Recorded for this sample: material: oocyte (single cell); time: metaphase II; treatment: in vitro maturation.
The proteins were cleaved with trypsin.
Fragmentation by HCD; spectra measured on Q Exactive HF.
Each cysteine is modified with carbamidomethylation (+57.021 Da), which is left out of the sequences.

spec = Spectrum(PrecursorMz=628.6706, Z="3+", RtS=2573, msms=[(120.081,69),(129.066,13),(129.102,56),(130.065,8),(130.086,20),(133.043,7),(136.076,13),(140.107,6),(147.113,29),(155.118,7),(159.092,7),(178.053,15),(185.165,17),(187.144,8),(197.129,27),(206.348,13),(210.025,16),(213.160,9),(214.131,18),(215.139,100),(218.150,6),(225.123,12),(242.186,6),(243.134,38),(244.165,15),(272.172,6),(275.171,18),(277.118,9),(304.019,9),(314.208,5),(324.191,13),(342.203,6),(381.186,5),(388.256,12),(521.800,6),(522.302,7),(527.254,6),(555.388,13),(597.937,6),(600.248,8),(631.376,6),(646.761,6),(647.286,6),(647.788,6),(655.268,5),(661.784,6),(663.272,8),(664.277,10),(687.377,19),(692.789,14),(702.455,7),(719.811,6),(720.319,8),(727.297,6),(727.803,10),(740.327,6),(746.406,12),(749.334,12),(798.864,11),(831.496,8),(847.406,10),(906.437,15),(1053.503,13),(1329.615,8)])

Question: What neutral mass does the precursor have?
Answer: (m/z − 1.00728) × 3 = 1882.990 Da.

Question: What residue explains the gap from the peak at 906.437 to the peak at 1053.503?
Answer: The distance between the peaks is 147.066, which fits the residue mass of phenylalanine (F), 147.068.

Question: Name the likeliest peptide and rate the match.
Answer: KLTLVFEFCDQDLKK (0.99)

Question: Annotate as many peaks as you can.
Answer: 120.081 -> imm F; 129.102 -> y1-H2O; 147.113 -> y1; 130.086 -> y1-NH3; 906.437 -> y7; 555.388 -> b5; 1053.503 -> y8; 746.406 -> y6; 831.496 -> b7; 1329.615 -> y10; 133.043 -> imm C(cam); 702.455 -> b6; 242.186 -> b2; 631.376 -> y5; 527.254 -> y8++; 314.208 -> TLV internal

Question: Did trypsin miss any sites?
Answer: 2 missed, following K1 and K14.

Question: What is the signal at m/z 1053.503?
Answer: You are looking at y8 at m/z 1053.503, which corresponds to the last 8 residues (FCDQDLKK), charge 1+.

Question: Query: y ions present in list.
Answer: y1, y5, y6, y7, y8 and y10.